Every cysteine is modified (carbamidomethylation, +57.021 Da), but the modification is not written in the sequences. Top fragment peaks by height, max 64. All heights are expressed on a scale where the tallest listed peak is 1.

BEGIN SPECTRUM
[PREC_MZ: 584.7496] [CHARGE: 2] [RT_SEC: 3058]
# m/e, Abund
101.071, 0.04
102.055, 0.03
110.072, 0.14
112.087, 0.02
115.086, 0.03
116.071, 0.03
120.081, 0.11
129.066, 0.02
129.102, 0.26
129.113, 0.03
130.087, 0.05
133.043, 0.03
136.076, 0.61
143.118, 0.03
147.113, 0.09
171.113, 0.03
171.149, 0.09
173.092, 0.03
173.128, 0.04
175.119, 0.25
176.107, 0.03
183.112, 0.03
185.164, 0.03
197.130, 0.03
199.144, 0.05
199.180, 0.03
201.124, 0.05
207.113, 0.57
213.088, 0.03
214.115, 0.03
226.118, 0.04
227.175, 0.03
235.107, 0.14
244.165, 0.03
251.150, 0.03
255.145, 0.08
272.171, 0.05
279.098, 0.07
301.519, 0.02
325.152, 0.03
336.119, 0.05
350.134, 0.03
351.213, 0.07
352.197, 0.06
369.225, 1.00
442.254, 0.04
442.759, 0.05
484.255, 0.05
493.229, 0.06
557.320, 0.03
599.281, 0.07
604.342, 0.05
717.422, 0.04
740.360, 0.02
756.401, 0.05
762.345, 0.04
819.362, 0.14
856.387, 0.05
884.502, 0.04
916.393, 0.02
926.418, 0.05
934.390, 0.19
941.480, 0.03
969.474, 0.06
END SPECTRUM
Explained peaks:
mz,ion
112.087,immonium R-NH3
129.113,immonium R
136.076,immonium Y
175.119,y1
207.113,a2
213.088,int DP
235.107,b2
255.145,y2-NH3
272.171,y2
279.098,int YD
336.119,int YDG
350.134,b3
351.213,y3-H2O
352.197,y3-NH3
369.225,y3
484.255,y4
599.281,y5
762.345,y6
819.362,y7
934.390,y8
Potential peptides:
- AYDGYDDPPR (0.99)
PTMs: none
Elemental formula: C51H69N13O19
Error: +1.2 ppm
Matched intensity: 63%
Backbone bonds with an ion: 8 of 9
Precursor neutral mass: 1167.485 Da
Order taken from the database: A1-Y2

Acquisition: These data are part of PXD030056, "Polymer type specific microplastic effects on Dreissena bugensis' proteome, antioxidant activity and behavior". Sample species: Dreissena rostriformis bugensis. Recorded for this sample: material: digestive gland. Digest: trypsin. The instrument used was Q Exactive HF-X.